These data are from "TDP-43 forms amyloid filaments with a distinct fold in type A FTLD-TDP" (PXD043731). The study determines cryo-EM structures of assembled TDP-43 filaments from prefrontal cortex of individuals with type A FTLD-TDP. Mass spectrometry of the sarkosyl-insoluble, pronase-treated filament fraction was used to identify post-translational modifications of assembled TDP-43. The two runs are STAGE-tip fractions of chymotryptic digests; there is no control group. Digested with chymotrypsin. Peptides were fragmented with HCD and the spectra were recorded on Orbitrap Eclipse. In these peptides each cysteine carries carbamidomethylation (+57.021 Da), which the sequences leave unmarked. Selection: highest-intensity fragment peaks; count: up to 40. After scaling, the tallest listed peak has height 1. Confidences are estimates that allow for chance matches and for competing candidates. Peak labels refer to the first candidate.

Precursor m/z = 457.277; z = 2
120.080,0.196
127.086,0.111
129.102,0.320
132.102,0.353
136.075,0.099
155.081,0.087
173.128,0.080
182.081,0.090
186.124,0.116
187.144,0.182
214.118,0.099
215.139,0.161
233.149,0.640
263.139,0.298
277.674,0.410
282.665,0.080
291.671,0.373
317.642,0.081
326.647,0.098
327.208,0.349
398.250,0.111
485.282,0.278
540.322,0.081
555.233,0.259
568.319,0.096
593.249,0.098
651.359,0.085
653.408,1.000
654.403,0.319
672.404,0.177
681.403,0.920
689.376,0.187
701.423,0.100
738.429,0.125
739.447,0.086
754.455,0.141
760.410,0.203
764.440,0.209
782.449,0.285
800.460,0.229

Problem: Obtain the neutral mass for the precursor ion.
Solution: Computed: 912.539 Da. Method: (m/z − 1.00728) × 2.

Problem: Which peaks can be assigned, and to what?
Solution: y_1 (132.102); y_2-H2O (215.139); y_2 (233.149); b_5-H2O++ (282.665); b_5++ (291.671); b_3 (398.250); b_4 (485.282); a_6 (653.408); y_6 (672.404); b_6 (681.403); a_7 (754.455); b_7-H2O (764.440); b_7 (782.449); y_7 (800.460)

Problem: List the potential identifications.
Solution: IQRSPVTL (confidence 90%); or IRSQPVTL (confidence 5%)
The evidence is split between these peptides.

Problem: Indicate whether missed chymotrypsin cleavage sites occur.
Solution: There are none.

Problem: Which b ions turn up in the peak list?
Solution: b3, b4, b5, b6 and b7.